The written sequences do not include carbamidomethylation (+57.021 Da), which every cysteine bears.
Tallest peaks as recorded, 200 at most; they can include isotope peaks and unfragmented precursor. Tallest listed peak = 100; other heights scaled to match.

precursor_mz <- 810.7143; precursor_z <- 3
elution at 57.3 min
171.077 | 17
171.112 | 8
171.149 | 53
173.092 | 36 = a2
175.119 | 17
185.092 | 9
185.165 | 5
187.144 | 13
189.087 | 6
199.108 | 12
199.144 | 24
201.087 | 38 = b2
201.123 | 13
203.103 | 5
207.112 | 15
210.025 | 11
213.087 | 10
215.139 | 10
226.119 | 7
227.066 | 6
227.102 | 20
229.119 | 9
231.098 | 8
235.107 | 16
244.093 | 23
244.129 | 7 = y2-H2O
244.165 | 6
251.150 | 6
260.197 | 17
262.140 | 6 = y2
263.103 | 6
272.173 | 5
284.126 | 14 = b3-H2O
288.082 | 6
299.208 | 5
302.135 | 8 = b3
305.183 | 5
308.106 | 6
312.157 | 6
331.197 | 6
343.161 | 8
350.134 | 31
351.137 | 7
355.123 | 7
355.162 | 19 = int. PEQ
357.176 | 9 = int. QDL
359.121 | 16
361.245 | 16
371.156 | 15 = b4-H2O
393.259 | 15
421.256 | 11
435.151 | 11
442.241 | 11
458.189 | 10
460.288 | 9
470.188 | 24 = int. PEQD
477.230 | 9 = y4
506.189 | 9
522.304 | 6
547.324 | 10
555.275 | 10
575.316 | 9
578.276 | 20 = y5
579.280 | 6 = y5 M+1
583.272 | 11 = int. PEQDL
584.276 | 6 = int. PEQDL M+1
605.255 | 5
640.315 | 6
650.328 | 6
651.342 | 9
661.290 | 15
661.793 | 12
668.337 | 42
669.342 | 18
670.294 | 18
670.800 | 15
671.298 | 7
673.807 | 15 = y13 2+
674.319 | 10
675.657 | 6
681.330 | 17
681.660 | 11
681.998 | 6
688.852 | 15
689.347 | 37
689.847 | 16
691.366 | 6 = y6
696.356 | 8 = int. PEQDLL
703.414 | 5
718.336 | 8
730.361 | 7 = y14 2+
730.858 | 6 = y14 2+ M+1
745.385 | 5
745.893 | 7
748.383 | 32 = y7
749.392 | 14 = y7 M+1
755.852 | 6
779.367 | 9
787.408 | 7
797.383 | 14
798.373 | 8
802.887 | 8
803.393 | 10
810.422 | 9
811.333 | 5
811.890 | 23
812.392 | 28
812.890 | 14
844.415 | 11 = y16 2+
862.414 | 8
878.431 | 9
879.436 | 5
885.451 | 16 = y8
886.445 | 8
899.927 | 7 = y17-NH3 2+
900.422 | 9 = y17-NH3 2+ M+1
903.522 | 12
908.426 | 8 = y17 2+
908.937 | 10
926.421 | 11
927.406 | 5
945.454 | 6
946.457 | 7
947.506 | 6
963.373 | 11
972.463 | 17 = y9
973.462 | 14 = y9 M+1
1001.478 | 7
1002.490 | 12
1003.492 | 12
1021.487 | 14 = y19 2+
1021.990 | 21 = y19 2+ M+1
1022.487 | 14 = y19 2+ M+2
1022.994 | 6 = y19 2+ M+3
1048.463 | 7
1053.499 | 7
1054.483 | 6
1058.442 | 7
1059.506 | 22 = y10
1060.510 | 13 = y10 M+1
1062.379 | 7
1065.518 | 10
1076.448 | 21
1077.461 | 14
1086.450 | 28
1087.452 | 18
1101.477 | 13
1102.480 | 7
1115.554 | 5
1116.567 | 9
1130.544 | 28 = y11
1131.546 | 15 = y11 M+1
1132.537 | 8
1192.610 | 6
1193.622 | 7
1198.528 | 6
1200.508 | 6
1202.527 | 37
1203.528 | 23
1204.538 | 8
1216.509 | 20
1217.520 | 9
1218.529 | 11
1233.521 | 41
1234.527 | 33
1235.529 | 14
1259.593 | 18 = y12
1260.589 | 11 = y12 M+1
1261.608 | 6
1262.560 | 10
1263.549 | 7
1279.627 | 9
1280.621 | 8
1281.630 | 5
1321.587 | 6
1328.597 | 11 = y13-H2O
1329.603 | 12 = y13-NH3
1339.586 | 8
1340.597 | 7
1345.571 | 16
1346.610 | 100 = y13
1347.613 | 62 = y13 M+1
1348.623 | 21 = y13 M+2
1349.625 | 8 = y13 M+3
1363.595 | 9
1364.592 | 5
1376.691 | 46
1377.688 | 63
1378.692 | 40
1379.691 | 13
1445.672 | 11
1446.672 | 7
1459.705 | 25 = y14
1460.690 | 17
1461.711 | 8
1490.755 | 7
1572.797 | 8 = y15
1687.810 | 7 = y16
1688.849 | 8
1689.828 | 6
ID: AETSPEQDLLSEASSHGITSQDK (prob. 0.99)
Modified residues: none | Mass error: +0.7 ppm | Bond coverage: 18 of 22 | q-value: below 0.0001 | Measured neutral mass: 2429.121 Da

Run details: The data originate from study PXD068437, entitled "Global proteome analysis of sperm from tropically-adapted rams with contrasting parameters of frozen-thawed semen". This sample is of Ovis aries origin. Conditions of this sample: strain: hair sheep. Protease: trypsin. Source instrument: Q Exactive Plus.